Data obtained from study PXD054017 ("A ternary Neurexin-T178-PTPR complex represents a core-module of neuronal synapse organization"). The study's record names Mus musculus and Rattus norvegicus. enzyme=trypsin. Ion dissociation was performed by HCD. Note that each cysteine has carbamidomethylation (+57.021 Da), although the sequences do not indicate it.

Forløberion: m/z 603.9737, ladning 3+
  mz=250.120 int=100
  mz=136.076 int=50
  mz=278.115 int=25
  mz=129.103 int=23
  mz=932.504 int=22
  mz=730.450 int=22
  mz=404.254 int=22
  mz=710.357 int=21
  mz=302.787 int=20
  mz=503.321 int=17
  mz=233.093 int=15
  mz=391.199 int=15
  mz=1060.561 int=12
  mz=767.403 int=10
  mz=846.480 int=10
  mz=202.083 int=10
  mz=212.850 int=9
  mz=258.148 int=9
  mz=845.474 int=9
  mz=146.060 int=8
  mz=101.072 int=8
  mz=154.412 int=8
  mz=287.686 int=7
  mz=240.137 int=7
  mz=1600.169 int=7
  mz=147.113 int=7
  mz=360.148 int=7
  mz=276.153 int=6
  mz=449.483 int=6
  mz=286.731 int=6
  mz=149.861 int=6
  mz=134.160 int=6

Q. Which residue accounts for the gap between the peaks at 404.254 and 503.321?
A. The gap is 99.067, which matches valine (V), residue mass 99.068.

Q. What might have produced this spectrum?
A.
1) NYISNSAQSN[Deamidated]GAVVKEK (firm, 99%)

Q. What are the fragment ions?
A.
m/z 147.113: y1
m/z 276.153: y2
m/z 404.254: y3
m/z 503.321: y4
m/z 730.450: y7
m/z 845.474: y8
m/z 932.504: y9
m/z 1060.561: y10
m/z 710.357: y14(2+)
m/z 278.115: b2
m/z 391.199: b3
m/z 129.103: y1-18
m/z 258.148: y2-18
m/z 250.120: a2
m/z 202.083: int(SN)
m/z 101.072: immonium Q
m/z 136.076: immonium Y